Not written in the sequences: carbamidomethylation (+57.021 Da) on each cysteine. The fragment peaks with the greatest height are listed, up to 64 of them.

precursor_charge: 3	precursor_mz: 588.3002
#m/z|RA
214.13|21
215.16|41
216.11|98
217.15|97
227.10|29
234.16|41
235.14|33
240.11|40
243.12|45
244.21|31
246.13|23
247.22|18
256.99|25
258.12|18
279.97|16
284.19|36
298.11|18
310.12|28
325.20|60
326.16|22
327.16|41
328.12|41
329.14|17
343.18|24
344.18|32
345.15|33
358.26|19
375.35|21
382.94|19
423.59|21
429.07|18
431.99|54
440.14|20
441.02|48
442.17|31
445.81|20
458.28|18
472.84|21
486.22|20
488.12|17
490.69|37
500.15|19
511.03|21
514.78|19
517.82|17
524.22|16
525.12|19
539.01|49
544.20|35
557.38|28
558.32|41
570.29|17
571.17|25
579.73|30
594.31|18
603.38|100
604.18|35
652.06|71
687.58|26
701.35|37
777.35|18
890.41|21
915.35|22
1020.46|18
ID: YKKDEILEGEPVQQS
Conf.: 99%
PTMs: none
Mass error: +0.2 ppm
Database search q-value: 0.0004
From protein: Stage III sporulation protein D (spoIIID, P15281)
Residues: 79-93
Taxon: Bacillus subtilis
Residues whose order the peaks leave open: Y1-I6, E8-G9, Q14-S15
Peak assignments: 234.16 = y(2), 445.81 = b(7)²⁺, 539.01 = b(9)²⁺, 558.32 = y(5), 594.31 = b(10)-H2O²⁺, 603.38 = b(10)²⁺, 652.06 = b(11)²⁺, 687.58 = y(6), 701.35 = b(12)²⁺, 777.35 = b(6), 890.41 = b(7)

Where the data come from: This one is from Bacillus subtilis subsp. subtilis NCIB 3610 = ATCC 6051 = DSM 10. Conditions of this sample: strain: NCIB 3610; material: pellicle biofilm cells; time: 28 h. The sample was digested using trypsin. Fragmentation type: HCD. Expect fragment mass errors of up to 0.5 m/z.